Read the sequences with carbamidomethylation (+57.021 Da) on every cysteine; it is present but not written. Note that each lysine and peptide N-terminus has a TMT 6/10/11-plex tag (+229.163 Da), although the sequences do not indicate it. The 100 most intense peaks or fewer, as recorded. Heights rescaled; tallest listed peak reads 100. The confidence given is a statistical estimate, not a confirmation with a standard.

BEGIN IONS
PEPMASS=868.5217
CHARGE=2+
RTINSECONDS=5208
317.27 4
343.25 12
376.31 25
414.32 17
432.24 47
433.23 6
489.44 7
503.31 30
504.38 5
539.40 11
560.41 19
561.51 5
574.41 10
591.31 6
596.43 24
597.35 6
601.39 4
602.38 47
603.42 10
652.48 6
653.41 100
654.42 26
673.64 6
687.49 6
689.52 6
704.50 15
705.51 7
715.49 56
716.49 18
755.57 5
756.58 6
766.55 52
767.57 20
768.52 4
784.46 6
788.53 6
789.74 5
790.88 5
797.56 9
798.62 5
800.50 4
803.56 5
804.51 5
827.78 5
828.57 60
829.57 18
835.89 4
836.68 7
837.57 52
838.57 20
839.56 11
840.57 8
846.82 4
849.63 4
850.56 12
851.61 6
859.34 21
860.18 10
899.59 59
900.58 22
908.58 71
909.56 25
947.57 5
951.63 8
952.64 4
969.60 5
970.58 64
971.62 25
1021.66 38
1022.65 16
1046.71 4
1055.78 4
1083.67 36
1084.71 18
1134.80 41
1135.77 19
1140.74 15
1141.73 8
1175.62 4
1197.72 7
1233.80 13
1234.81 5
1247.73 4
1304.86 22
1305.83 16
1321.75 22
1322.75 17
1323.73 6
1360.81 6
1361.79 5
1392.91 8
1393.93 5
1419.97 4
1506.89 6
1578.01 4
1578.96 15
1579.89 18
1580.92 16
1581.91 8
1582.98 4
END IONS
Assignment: SDAVLLAAIGGYK
Probability: 0.99
PTMs: only the fixed ones
Elemental formula: C74[13C]8H136N16[15N]2O22
Calculated monoisotopic mass: 1735.0286 Da
Error: +0.2 ppm
Explained intensity: 75%
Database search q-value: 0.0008
Source protein: 3-isopropylmalate dehydrogenase (leuB, Q31N34)
Location: 68-80
Species: Synechococcus elongatus
Observed mass: 1735.029 Da
Termini: one end was not made by the enzyme
Residues the ladder does not order: none
Fragment annotation: 317.27 b(1)+, 376.31 y(1)+, 414.32 b(2)-H2O+, 432.24 b(2)+, 433.23 b(2)+ 13C, 503.31 b(3)+, 504.38 b(3)+ 13C, 539.40 y(2)+, 574.41 a(4)+, 596.43 y(3)+, 597.35 y(3)+ 13C, 602.38 b(4)+, 603.42 b(4)+ 13C, 653.41 y(4)+, 654.42 y(4)+ 13C, 687.49 a(5)+, 715.49 b(5)+, 716.49 b(5)+ 13C, 766.55 y(5)+, 767.57 y(5)+ 13C, 828.57 b(6)+, 829.57 b(6)+ 13C, 837.57 y(6)+, 838.57 y(6)+ 13C, 899.59 b(7)+, 900.58 b(7)+ 13C, 908.58 y(7)+, 909.56 y(7)+ 13C, 970.58 b(8)+, 971.62 b(8)+ 13C, 1021.66 y(8)+, 1022.65 y(8)+ 13C, 1055.78 a(9)+, 1083.67 b(9)+, 1084.71 b(9)+ 13C, 1134.80 y(9)+, 1135.77 y(9)+ 13C, 1140.74 b(10)+, 1141.73 b(10)+ 13C, 1197.72 b(11)+, 1233.80 y(10)+, 1234.81 y(10)+ 13C, 1304.86 y(11)+, 1305.83 y(11)+ 13C, 1360.81 b(12)+, 1361.79 b(12)+ 13C, 1419.97 y(12)+

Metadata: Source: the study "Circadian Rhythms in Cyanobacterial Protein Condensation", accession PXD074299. The sample was sourced from Synechococcus elongatus PCC 7942 = FACHB-805. Experimental condition: strain: PCC 7942; time: dusk; extract: insoluble pellet fraction. Protein digestion was performed with trypsin. Data were collected with CID fragmentation on Orbitrap Fusion Lumos. The fragment scans are low resolution (about ±0.5 m/z).